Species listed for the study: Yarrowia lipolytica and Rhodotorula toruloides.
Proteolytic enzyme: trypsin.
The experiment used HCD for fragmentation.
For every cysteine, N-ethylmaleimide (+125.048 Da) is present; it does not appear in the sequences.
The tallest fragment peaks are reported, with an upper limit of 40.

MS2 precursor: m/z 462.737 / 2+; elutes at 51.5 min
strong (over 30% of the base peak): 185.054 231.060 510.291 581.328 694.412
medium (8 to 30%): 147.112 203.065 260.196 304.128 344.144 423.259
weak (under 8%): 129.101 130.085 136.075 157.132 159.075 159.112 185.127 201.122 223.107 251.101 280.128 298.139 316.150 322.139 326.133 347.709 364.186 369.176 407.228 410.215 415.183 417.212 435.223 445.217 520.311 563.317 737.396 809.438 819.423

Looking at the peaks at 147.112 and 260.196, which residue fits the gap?
Observed 113.084, residue mass 113.084, matched to leucine or isoleucine (L/I).

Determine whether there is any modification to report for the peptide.
No reportable modification.

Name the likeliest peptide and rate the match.
DDLASYIK (almost certain, 99%)

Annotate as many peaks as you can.
129.10: y1-H2O, 130.09: y1-NH3, 136.08: imm(Y), 147.11: y1, 157.13: internal-LA-CO, 159.08: internal-AS, 185.13: internal-LA, 203.07: a2, 223.11: internal-SY-CO, 231.06: b2, 251.10: internal-SY, 260.20: y2, 304.13: internal-ASY-H2O, 316.15: a3, 322.14: internal-ASY, 326.13: b3-H2O, 344.14: b3, 347.71: y6 2+, 364.19: internal-SYI, 415.18: b4, 423.26: y3, 435.22: internal-LASY, 510.29: y4, 563.32: y5-H2O, 581.33: y5, 694.41: y6, 809.44: y7

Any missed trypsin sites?
Zero missed sites.

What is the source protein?
mitochondrial processing peptidase (RHTO0S_09e08020g, A0A061B5F7, Rhodotorula toruloides), residues 197 to 204; number of other genes with the same peptide: 2.